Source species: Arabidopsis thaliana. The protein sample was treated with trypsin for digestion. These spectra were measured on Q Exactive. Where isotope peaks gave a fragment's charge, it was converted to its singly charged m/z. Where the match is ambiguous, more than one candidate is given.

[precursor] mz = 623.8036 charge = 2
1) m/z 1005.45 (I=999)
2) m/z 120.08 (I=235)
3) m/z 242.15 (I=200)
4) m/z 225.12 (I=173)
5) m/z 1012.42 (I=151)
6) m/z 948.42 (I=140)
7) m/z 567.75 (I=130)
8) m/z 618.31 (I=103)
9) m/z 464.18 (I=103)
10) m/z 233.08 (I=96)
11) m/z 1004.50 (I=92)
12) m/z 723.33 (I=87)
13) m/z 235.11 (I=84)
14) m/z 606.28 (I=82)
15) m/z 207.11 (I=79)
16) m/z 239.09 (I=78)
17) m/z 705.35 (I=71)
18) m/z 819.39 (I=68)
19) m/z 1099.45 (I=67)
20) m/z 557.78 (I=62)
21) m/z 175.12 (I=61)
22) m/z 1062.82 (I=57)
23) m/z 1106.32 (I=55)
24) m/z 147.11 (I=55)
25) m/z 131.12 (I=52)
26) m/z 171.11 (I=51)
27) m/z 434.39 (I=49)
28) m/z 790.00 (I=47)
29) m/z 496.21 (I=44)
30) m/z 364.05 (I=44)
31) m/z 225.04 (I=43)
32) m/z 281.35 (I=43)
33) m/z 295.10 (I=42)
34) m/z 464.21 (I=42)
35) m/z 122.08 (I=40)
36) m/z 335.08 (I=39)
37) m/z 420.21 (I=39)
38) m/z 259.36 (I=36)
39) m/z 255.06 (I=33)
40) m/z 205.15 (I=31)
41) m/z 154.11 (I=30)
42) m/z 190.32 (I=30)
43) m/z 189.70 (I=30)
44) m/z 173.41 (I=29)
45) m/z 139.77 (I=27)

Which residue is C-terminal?
That is arginine (R).

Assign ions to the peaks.
175.12 y1+ | 618.31 y5+ | 705.35 y6+ | 819.39 y7+ | 948.42 y8+ | 1005.45 y9+ | 242.15 b2+ | 225.12 b2-NH3+

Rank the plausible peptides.
LQGENSSLNER [very strong]